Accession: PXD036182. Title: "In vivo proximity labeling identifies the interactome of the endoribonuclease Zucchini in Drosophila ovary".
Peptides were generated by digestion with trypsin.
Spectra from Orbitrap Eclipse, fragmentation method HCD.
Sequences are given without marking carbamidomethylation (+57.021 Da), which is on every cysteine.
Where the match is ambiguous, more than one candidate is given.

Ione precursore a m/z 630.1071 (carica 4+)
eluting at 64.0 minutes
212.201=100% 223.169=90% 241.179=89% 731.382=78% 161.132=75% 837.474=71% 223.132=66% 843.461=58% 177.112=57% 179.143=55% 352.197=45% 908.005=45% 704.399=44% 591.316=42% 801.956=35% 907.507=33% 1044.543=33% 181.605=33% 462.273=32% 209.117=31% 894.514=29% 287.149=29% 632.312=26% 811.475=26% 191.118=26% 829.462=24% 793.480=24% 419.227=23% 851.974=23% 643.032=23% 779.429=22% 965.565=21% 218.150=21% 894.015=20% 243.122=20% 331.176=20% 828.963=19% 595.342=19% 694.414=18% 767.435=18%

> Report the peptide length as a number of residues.
Residues: 21.

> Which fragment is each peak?
731.382,b6
837.474,y14²⁺
843.461,b14²⁺
908.005,b15²⁺ M+1
704.399,y6
591.316,y5
801.956,y13²⁺
907.507,b15²⁺
1044.543,b9
462.273,y4
894.514,y15²⁺ M+1
632.312,b5
191.118,a2
829.462,y14-NH3²⁺ M+1
643.032,b16³⁺
779.429,b13²⁺
218.150,y2
894.015,y15²⁺
828.963,y14-NH3²⁺

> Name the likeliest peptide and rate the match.
AFERQVIAELRMLQKIELMAK (0.99)